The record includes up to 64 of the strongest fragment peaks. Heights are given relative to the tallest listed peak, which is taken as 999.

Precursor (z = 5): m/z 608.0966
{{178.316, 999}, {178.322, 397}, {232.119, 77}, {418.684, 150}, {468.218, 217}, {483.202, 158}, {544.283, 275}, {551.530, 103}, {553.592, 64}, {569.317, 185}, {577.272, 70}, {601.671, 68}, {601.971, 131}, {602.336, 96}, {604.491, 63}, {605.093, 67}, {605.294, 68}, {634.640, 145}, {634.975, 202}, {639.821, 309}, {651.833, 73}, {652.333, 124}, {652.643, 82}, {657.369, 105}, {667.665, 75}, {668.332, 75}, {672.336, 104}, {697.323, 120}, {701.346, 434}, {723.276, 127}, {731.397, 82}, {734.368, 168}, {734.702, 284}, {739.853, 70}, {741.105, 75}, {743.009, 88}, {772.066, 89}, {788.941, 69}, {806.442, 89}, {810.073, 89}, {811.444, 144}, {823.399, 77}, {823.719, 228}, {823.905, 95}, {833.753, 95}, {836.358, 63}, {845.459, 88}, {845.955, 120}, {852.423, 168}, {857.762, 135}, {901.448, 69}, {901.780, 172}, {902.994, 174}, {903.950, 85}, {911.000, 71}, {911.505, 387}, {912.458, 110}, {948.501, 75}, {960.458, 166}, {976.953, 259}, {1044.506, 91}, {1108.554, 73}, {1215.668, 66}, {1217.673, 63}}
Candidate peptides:
1) TC[Carbamidomethyl]GFGAELVSLVQEHC[Carbamidomethyl]FHHLEAPIER | 98%
PTMs: carbamidomethylation on C2 and carbamidomethylation on C16; Formula: C133H202N38O40S2; Calculated mass: 3035.4382 Da; Matched intensity: 42%; Cleavages seen: 14 of 25; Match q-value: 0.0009; Residues whose order the peaks leave open: T1-G3, G5-E7, V12-Q13, E14-H15, C16-F17, L20-E21, A22-E25
Labelled peaks: 634.640 y15³⁺ | 672.336 y16³⁺ | 701.346 y17³⁺ | 734.368 y18³⁺ | 772.066 y19³⁺ | 857.762 y22³⁺ | 569.317 z5 | 811.444 z7 | 948.501 z8 | 553.592 z13³⁺ | 852.423 z22³⁺ | 901.448 z23³⁺ | 723.276 b7 | 836.358 b8 | 483.202 c4 | 823.399 c15²⁺ | 976.953 c17²⁺ | 697.323 c18³⁺ | 743.009 c19³⁺ | 823.719 c21³⁺ | 960.458 c25³⁺ | 604.491 precursor-H2O⁵⁺ | 634.975 y15³⁺+i | 734.702 y18³⁺+i | 823.905 c15²⁺+i | 901.780 z23³⁺+i

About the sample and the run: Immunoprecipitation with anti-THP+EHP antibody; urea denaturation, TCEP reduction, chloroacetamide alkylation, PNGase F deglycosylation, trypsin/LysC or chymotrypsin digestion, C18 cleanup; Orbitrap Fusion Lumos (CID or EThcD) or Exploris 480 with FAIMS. Peptides were generated by digestion with trypsin. Fragmentation: EThcD.